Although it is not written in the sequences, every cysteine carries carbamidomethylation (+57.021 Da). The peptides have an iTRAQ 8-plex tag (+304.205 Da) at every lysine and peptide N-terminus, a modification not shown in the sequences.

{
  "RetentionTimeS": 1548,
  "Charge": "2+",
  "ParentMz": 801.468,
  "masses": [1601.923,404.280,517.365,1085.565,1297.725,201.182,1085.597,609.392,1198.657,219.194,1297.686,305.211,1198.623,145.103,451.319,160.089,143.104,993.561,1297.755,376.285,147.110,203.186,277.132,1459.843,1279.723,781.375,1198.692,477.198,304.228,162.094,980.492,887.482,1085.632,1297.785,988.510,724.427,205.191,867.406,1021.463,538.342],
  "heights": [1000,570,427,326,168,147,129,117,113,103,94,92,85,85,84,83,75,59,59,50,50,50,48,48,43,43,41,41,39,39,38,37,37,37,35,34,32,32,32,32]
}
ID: VLPTYDASK (0.99)
Elemental formula: C59[13C]14H120N16[15N]2O21; Monoisotopic mass: 1600.9286 Da; Bonds covered: 8 of 8; From protein: Filamin-B (Flnb, Q80X90); Location: 1511-1519; Protein's organism: Mus musculus
Fragment assignments: 305.211: intact tag, 376.285: a1, 404.280: b1, 451.319: y1, 477.198: int. PTYD, 517.365: b2, 538.342: y2, 609.392: y3, 724.427: y4, 887.482: y5, 988.510: y6, 993.561: b6, 1085.565: y7, 1198.657: y8

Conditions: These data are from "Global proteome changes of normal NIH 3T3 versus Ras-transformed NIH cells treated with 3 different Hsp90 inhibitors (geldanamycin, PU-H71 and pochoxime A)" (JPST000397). The sample derives from Mus musculus. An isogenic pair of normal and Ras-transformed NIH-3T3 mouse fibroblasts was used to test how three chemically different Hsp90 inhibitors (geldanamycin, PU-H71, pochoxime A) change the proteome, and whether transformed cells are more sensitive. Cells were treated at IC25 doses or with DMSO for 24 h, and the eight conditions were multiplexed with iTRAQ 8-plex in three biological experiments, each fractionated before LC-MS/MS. The sample: material: cultured fibroblast cells; time: 24 h treatment; medium: DMEM with 10% fetal bovine serum; mixed in run: normal NIH-3T3 and Ras-transformed NIH-3T3 cells treated with vehicle (DMSO), geldanamycin, PU-H71 or pochoxime A. The peptides result from digestion with trypsin. The mass spectrometer was TripleTOF 5600.